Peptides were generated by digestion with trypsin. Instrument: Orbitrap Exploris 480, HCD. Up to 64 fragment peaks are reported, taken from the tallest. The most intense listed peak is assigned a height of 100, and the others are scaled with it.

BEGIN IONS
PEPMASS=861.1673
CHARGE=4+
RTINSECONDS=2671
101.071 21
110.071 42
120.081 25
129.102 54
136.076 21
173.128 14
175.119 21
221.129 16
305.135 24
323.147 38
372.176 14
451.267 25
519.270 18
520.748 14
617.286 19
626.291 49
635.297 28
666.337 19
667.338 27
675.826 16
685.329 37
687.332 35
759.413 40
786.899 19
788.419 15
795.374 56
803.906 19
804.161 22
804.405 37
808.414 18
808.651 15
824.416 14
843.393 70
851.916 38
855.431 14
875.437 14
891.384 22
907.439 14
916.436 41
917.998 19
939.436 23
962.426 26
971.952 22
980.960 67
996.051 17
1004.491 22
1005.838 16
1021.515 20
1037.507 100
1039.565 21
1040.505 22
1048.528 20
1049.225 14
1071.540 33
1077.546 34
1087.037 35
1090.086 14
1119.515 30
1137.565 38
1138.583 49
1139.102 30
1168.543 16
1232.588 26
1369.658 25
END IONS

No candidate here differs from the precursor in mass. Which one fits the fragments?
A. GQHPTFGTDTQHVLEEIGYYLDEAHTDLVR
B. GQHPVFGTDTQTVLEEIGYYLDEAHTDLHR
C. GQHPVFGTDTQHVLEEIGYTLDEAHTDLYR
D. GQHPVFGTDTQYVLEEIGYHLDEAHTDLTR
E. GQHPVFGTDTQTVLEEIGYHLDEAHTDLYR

Best fit: E

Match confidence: 99%
What each peak is: y17++ (1037.507), y14-NH3++ (843.393), y16++ (980.960), y13++ (795.374), b12-H2O++ (626.291), imm H (110.071), y15++ (916.436), y19++ (1137.565), b3+ (323.147), y14++ (851.916), y11++ (685.329), y6+ (804.405), y18++ (1087.037), y9+ (1119.515), b12++ (635.297), y5+ (667.338), y10+ (1232.588), imm F (120.081), y3+ (451.267), y11+ (1369.658), b3-H2O+ (305.135), b9+ (939.436), y8+ (1004.491), y16-H2O++ (971.952), y27+++ (1040.505), y1+ (175.119), imm Q (101.071), imm Y (136.076), b6+ (666.337), b5+ (519.270), b13-H2O++ (675.826), b11+ (1168.543), y7+ (875.437), y15-H2O++ (907.439), internal LEE (372.176), b10++ (520.748), b8+ (824.416)